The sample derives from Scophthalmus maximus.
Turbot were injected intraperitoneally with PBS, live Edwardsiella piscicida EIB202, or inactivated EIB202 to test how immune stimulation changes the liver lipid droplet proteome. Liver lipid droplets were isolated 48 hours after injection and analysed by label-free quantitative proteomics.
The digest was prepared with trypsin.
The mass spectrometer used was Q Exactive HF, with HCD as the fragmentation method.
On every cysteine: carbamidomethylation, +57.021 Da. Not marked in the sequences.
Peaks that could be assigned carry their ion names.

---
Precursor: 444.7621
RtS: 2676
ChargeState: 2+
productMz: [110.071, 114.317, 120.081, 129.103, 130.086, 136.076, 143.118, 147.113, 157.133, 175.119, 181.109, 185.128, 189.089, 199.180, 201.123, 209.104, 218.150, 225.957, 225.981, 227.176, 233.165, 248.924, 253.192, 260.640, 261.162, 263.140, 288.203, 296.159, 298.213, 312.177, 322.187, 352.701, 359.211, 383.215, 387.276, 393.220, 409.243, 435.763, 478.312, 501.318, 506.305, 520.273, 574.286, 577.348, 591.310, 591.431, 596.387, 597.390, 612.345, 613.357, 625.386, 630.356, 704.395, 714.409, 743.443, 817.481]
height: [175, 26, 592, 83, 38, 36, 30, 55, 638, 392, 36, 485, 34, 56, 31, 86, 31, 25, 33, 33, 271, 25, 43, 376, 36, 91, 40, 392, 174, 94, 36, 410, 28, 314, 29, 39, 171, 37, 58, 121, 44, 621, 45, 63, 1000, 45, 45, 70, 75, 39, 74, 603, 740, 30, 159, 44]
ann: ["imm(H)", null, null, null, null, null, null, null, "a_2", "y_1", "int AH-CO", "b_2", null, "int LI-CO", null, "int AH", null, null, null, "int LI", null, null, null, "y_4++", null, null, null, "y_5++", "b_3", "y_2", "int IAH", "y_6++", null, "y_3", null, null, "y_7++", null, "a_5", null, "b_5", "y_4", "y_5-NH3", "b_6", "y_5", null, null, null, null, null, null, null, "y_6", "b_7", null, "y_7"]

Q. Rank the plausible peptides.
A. ALIAHAHR
P(correct): 99%

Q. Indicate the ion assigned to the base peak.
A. m/z 591.310 corresponds to y_5, i.e. the last 5 residues (AHAHR), charge 1+.